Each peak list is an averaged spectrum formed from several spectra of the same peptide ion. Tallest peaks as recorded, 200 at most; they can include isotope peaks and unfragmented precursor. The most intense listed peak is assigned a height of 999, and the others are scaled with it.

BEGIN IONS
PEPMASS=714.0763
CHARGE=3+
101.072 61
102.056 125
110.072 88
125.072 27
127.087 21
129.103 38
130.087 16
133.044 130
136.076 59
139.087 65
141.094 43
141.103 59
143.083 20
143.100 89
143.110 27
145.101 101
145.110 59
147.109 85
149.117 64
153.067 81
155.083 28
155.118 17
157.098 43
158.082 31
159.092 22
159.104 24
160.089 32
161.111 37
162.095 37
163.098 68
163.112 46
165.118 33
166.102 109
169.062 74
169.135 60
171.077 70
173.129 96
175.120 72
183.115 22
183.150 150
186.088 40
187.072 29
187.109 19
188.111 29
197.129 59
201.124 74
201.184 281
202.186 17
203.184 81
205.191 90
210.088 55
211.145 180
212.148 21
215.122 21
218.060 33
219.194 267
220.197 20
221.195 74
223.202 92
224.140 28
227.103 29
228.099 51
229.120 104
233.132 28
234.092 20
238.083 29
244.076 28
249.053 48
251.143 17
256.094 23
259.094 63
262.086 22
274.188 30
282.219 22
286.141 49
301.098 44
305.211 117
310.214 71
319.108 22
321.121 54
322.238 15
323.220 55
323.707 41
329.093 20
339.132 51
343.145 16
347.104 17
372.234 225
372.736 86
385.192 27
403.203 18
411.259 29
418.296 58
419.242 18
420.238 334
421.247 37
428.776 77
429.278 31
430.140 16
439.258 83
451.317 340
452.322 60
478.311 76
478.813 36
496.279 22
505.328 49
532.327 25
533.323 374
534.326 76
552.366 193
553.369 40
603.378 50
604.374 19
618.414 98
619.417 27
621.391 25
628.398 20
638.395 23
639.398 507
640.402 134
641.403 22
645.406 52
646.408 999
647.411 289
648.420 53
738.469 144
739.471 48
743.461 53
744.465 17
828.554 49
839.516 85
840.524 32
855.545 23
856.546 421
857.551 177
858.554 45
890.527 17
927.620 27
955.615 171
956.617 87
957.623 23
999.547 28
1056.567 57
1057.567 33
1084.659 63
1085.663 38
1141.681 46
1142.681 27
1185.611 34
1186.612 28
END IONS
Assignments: y1 = 451.32 | y2 = 552.37 | y3 = 639.40 | y4 = 738.47 | y5 = 839.52 | y6 = 999.55 | y7 = 1056.57 | y8 = 1185.61 | b1 = 420.24 | b2 = 533.32 | b3 = 646.41 | b4 = 743.46 | b5 = 856.55 | b6 = 955.62 | b7 = 1084.66 | b8 = 1141.68 | y3-H2O = 621.39 | y5-H2O++ = 411.26 | b3-H2O = 628.40 | a2 = 505.33 | a3 = 618.41 | a5 = 828.55 | a6 = 927.62 | int EG-H2O = 169.06 | int TV-CO = 173.13 | int TV-H2O = 183.12 | int LP-CO = 183.15 | int EG = 187.07 | int VS = 187.11 | int TV = 201.12 | int LP = 211.15 | int GC[Carbamidomethyl] = 218.06 | int VE = 229.12 | int C[Carbamidomethyl]T-CO = 234.09 | int C[Carbamidomethyl]T-H2O = 244.08 | int C[Carbamidomethyl]T = 262.09 | int VEG = 286.14 | int GC[Carbamidomethyl]T-H2O = 301.10 | int PLV = 310.21 | int GC[Carbamidomethyl]T = 319.11 | int EGC[Carbamidomethyl]-H2O = 329.09 | int EGC[Carbamidomethyl] = 347.10 | int PLVE = 439.26 | int PLVEG = 496.28 | imm(E) = 102.06 | imm(C(cam)) = 133.04 | intact tag = 305.21 | int LP 13C = 212.15 | b1 13C = 421.25 | y1 13C = 452.32 | b2 13C = 534.33 | y2 13C = 553.37 | a3 13C = 619.42 | y3 13C = 640.40 | y3 13C2 = 641.40 | b3 13C = 647.41 | b3 13C2 = 648.42 | y4 13C = 739.47 | b4 13C = 744.47 | y5 13C = 840.52 | b5 13C = 857.55 | b5 13C2 = 858.55 | b6 13C = 956.62 | b6 13C2 = 957.62 | y7 13C = 1057.57 | b7 13C = 1085.66 | b8 13C = 1142.68 | y8 13C = 1186.61
Leading candidate: [iTRAQ8plex]-DLLPLVEGC[Carbamidomethyl]TVSTK[iTRAQ8plex] (0.99)
Monoisotopic mass: 2139.2071 Da; Matched intensity: 62%; From protein: ATP-dependent protease ATPase subunit HslU (hslU, P0A6H5); Species: Escherichia coli; Order not shown by the fragments: none

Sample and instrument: Origin (species): Escherichia coli. Fragmentation used: HCD.